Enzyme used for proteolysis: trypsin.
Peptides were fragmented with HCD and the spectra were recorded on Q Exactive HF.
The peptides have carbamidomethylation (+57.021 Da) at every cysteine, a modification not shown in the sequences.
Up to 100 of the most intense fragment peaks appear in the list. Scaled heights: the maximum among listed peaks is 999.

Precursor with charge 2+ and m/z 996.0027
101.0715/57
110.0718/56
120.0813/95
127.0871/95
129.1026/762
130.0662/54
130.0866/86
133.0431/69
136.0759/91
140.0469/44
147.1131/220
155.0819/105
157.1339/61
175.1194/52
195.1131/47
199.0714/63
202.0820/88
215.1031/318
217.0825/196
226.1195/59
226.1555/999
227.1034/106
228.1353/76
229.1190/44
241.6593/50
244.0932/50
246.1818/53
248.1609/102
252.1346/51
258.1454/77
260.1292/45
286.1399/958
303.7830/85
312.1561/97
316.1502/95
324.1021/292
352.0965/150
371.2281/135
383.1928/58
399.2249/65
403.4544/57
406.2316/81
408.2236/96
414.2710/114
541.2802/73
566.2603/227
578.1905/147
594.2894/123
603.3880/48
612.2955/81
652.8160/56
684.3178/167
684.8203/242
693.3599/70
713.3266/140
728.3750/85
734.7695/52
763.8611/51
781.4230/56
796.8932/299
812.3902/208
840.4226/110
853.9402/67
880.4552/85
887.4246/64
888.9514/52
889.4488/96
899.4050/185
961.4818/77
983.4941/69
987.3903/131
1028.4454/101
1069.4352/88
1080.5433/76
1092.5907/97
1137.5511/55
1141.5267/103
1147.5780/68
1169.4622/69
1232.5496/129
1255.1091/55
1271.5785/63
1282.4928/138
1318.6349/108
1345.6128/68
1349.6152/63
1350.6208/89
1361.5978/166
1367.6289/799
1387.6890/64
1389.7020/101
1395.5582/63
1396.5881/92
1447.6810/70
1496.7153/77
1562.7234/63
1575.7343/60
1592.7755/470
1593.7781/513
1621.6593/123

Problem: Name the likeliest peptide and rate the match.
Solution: VDALPKPEIEWFCGTTK - 99%

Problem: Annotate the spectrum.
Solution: [(286.1399, "b(3)"), (1367.6289, "y(11)"), (129.1026, "y(1)-H2O"), (1593.7781, "y(13) isotope"), (1592.7755, "y(13)"), (215.1031, "b(2)"), (796.8932, "y(13)²⁺"), (684.8203, "y(11)²⁺ isotope"), (566.2603, "y(5)"), (147.1131, "y(1)"), (899.4050, "y(7)"), (684.3178, "y(11)²⁺"), (713.3266, "y(6)"), (371.2281, "a(4)"), (1141.5267, "y(9)"), (248.1609, "y(2)"), (1028.4454, "y(8)"), (1092.5907, "b(10)"), (889.4488, "y(15)²⁺ isotope"), (120.0813, "imm. F"), (1350.6208, "y(11)-NH3"), (130.0866, "y(1)-NH3"), (406.2316, "y(4)"), (258.1454, "a(3)"), (133.0431, "imm. C(cam)"), (399.2249, "b(4)"), (1349.6152, "y(11)-H2O"), (1575.7343, "y(13)-NH3"), (888.9514, "y(15)²⁺")]

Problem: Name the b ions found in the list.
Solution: b2, b3, b4 and b10.

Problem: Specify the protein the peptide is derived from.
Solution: Titin-like isoform X3 (LOC116288075, A0A6P8HDK5, Actinia tenebrosa), residues 5645 to 5661.

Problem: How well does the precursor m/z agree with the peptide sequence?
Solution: Theoretical m/z = 996.0008, thus error = +1.9 ppm.